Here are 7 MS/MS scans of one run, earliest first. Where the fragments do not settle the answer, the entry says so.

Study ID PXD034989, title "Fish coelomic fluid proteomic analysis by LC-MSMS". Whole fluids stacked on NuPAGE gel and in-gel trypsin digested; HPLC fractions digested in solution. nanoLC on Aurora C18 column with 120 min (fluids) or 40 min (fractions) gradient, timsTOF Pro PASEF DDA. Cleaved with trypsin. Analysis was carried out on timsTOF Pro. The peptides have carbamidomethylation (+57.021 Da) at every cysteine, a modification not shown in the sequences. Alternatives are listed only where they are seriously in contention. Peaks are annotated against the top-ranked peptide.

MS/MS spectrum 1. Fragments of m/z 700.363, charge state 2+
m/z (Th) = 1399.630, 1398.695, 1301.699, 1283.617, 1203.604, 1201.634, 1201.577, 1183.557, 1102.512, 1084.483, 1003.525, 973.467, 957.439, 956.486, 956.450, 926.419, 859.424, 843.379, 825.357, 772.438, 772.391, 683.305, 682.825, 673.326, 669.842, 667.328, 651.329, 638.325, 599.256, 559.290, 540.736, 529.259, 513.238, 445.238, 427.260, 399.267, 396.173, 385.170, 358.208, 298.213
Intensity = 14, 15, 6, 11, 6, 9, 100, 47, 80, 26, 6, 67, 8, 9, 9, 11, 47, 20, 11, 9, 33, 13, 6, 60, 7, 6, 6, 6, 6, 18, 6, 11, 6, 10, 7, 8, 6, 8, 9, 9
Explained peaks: {"b3": 298.213, "y3": 358.208, "b4": 427.260, "y4": 445.238, "y5": 559.290, "y6": 673.326, "y7": 772.391, "y8": 859.424, "y9-NH3": 956.450, "y9": 973.467, "y10": 1102.512, "y11-H2O": 1183.557, "y11": 1201.577, "y12-NH3": 1283.617}
Putative IDs: {"VVVENSVNNSPNK": "99%"}
Protein: Transcobalamin-like C-terminal domain-containing protein (A0A8D0CWG1); Observed mass: 1398.711 Da; Order taken from the database: P11-K13

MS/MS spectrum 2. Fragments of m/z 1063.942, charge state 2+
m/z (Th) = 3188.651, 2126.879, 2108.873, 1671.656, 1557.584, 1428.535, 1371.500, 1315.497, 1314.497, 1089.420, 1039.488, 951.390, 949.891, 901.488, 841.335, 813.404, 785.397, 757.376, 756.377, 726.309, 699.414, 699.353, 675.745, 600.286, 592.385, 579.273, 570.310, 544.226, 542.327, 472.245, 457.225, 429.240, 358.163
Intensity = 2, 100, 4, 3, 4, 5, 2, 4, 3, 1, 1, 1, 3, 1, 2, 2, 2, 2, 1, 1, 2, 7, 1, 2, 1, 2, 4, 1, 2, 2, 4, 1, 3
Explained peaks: {"b3": 358.163, "b4": 457.225, "b5": 570.310, "y5": 579.273, "b6": 699.353, "y6": 726.309, "b7": 756.377, "b8": 813.404, "y7": 841.335, "y17^2": 949.891, "b10": 1039.488, "y11": 1314.497, "y11 iso1": 1315.497, "y12": 1371.500, "y13": 1428.535, "y14": 1557.584, "precursor": 2126.879}
Putative IDs: {"VEEVIEGGPECSDM(+15.99)TDSTR": "99%"}
Protein: Fibrinogen alpha chain (fga, A0A8C9XMM1); Observed mass: 2125.869 Da; Order taken from the database: V1-E2, P9-E10, C11-S12, T15-R19

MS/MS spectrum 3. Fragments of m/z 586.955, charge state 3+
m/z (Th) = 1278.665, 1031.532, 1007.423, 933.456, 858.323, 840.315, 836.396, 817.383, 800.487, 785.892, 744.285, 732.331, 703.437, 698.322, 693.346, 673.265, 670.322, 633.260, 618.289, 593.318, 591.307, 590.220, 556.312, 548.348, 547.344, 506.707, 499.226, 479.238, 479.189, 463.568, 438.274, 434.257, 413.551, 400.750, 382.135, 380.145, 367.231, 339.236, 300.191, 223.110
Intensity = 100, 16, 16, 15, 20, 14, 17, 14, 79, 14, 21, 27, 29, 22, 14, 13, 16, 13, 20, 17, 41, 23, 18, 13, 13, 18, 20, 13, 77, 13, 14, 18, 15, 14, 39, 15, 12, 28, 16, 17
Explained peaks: {"VLS internal": 300.191, "PGVL internal": 367.231, "SYE internal": 380.145, "HED internal": 382.135, "y8^2": 400.750, "y4": 434.257, "PHED internal": 479.189, "y5": 547.344, "y11^2": 591.307, "PHEDPG internal": 633.260, "y7": 703.437, "y14^2": 785.892, "y8": 800.487, "y12": 1278.665}
Putative IDs: {"TSYEPHEDPGVLSVTK": "90%"}
Protein: Transaldolase (taldo1, A0A8C9ZCV5); Observed mass: 1757.843 Da; Order taken from the database: T1-S2, Y3-E4, H6-D8, G10-V11, S13-K16

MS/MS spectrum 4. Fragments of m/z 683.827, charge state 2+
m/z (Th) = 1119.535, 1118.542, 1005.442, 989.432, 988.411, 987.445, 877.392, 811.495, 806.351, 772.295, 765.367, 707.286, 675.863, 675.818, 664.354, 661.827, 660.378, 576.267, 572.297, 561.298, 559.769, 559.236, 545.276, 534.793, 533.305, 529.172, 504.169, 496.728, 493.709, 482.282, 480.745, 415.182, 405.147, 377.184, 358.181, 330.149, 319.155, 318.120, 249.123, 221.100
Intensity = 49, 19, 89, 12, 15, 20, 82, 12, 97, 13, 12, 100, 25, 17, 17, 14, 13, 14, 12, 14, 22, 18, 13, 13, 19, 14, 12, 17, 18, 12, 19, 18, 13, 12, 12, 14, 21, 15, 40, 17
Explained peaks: {"b2": 249.123, "y3": 319.155, "a5": 533.305, "y11^2": 559.769, "b5": 561.298, "b6": 660.378, "y7": 707.286, "y8": 806.351, "y9": 877.392, "y10-H2O": 987.445, "y10-NH3": 988.411, "y10": 1005.442, "y11": 1118.542}
Putative IDs: {"TFLQAVDTDGDGK": "99%"}
Protein: Parvalbumin (LOC116059559, A0A8D0DAE7); Observed mass: 1365.639 Da; Order taken from the database: T1-F2, D7-G10, D11-K13

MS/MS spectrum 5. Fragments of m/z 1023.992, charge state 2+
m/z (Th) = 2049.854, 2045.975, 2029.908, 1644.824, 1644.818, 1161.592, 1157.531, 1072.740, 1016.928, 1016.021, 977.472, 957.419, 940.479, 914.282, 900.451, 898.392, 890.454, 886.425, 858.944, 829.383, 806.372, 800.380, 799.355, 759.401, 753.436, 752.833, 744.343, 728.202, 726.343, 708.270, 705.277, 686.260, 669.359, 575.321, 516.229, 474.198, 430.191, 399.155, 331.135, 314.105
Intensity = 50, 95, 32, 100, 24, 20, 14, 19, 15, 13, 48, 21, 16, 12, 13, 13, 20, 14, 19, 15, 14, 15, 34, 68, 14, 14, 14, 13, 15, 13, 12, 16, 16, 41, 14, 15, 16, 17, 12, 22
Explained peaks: {"y5": 575.321, "b7": 686.260, "y7": 759.401, "b8": 799.355, "y8": 890.454, "y18-NH3^2": 900.451, "b10": 957.419, "y9": 977.472, "b12": 1157.531, "y11": 1161.592, "y16": 1644.824}
Putative IDs: {"DDTAPADLSAISMPSPPAYK": "90%"}
Protein: Transketolase (tktb, A0A8C9ZAL0); Observed mass: 2045.969 Da; Order taken from the database: D1-A4, P5-D7, P14-S15, P16-K20

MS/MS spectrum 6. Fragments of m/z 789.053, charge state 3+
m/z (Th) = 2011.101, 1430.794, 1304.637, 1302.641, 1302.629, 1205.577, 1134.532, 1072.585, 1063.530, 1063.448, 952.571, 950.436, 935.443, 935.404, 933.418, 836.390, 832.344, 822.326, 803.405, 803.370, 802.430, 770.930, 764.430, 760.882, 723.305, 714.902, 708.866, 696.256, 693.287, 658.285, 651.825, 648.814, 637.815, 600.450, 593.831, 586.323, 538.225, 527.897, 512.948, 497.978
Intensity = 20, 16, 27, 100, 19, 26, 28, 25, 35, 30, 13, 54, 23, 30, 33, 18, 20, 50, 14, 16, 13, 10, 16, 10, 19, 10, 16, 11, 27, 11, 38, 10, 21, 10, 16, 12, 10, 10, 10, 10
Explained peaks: {"b4": 538.225, "y5": 586.323, "y12^2": 651.825, "b6": 723.305, "b7": 836.390, "b8-NH3": 933.418, "b8": 950.436, "b9": 1063.530, "y10": 1134.532, "y11": 1205.577, "y12": 1302.629}
Putative IDs: {"FQDFGQINIPAGEFSQDPNIK": "90%"}
Protein: Complement C3-like (LOC116042833, A0A8C9X3F2); Observed mass: 2364.137 Da; Order taken from the database: F1-F4, G5-Q6, G12-Q16, D17-K21

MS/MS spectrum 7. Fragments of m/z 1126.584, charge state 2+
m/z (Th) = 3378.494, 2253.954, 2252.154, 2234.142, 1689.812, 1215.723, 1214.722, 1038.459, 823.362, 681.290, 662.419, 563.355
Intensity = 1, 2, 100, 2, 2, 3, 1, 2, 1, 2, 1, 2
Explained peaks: {"y5": 563.355, "y6": 662.419, "b6": 681.290, "b8": 823.362, "b10": 1038.459, "y12": 1214.722, "b17": 1689.812, "precursor": 2252.154}
Putative IDs: {"YPSFGEAASQPDGLAVVGVFLK": "60%"}
Observed mass: 2251.153 Da